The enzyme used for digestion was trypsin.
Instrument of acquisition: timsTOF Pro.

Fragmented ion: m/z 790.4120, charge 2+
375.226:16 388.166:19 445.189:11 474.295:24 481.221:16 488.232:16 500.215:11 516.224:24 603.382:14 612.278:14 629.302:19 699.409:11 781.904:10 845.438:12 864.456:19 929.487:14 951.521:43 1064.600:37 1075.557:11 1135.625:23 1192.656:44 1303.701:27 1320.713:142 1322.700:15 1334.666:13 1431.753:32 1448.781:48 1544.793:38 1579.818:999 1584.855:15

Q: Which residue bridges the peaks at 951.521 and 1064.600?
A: Gap 113.079: leucine or isoleucine (L/I), residue mass 113.084.

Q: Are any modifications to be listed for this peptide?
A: The answer is no.

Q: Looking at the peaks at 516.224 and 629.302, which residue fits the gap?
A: It works out to 113.078, which fits leucine or isoleucine (L/I) (residue mass 113.084).

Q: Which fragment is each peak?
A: 375.226 = y3, 388.166 = b3, 445.189 = b4, 474.295 = y4, 488.232 = a5, 516.224 = b5, 612.278 = b6-NH3, 629.302 = b6, 699.409 = y6-H2O, 781.904 = precursor-NH3^2+, 951.521 = y8, 1064.600 = y9, 1135.625 = y10, 1192.656 = y11, 1303.701 = y12-NH3, 1320.713 = y12, 1334.666 = b12, 1431.753 = y13-NH3, 1448.781 = y13, 1579.818 = precursor

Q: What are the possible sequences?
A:
1. MQQGAISFDKVEVK (confidence 99%)

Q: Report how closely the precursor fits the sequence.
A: Theory gives m/z 790.4111; the error is then +1.2 ppm.

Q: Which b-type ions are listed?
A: b3, b4, b5, b6 and b12.

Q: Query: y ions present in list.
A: y3, y4, y8, y9, y10, y11, y12 and y13.